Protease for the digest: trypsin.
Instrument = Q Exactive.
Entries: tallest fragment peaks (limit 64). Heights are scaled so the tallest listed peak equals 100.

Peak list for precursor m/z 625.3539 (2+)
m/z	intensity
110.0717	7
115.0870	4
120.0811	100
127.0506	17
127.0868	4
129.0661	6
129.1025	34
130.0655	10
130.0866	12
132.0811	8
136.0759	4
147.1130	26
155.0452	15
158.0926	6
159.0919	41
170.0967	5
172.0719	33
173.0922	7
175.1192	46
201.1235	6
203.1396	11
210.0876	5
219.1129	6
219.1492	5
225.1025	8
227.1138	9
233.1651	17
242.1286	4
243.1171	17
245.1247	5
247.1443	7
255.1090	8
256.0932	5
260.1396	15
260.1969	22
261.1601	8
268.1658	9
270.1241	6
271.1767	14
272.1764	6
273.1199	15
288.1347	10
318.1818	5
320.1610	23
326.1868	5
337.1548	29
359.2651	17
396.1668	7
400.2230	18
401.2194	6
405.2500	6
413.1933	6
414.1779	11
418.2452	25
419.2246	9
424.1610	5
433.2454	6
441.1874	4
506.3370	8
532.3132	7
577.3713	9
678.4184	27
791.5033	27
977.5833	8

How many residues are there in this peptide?
Length: 11 residues.

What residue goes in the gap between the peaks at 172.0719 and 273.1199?
Taking the difference yields 101.0480, in agreement with threonine (T), residue mass 101.0477.

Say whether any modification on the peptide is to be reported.
No reportable modification.

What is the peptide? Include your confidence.
GNTWLTAFVLK
ID confidence: 99%

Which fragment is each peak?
{"120.0811": "imm F", "129.1025": "y1-H2O", "130.0866": "y1-NH3", "147.1130": "y1", "155.0452": "b2-NH3", "159.0919": "imm W", "172.0719": "b2", "173.0922": "internal-TA", "219.1129": "internal-AF", "219.1492": "internal-FV-CO", "245.1247": "a3", "247.1443": "internal-FV", "255.1090": "b3-H2O", "256.0932": "b3-NH3", "260.1396": "internal-TW-CO", "260.1969": "y2", "270.1241": "internal-TW-H2O", "273.1199": "b3", "288.1347": "internal-TW", "318.1818": "internal-AFV", "320.1610": "internal-TAF", "359.2651": "y3", "401.2194": "internal-TWL", "433.2454": "internal-LTAF", "441.1874": "b4-H2O", "506.3370": "y4", "577.3713": "y5", "678.4184": "y6", "791.5033": "y7", "977.5833": "y8"}